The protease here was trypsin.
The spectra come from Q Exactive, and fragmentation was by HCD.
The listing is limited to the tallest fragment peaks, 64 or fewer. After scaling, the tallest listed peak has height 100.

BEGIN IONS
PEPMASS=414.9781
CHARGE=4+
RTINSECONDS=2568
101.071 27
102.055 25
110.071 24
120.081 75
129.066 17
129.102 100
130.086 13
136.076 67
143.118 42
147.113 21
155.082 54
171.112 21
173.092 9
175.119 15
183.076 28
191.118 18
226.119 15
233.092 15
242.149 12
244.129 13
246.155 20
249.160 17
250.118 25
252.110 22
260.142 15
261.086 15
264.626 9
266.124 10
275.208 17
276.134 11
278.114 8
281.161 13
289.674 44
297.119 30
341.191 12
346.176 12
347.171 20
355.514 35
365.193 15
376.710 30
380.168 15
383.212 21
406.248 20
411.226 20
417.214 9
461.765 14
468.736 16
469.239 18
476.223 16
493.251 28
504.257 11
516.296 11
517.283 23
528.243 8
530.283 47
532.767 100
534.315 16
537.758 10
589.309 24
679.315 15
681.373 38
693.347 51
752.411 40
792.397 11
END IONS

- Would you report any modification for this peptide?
  Negative.

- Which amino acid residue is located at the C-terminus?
  Lysine [K].

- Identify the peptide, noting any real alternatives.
  LNHQLEGLAFQMKK
Probability: 99%

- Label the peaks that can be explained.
  m/z 101.07: Q immonium
m/z 102.06: E immonium
m/z 110.07: H immonium
m/z 120.08: F immonium
m/z 129.10: y_1-H2O
m/z 130.09: y_1-NH3
m/z 147.11: y_1
m/z 242.15: GLA internal
m/z 275.21: y_2
m/z 341.19: y_5++
m/z 347.17: AFQ internal
m/z 365.19: b_3
m/z 376.71: y_6++
m/z 380.17: NHQ internal
m/z 406.25: y_3
m/z 461.77: y_8++
m/z 476.22: b_4-NH3
m/z 493.25: b_4
m/z 516.30: y_4-H2O
m/z 517.28: y_4-NH3
m/z 589.31: b_5-NH3
m/z 681.37: y_5
m/z 752.41: y_6
m/z 792.40: b_7

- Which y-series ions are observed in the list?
  y1, y2, y3, y5, y6 and y8.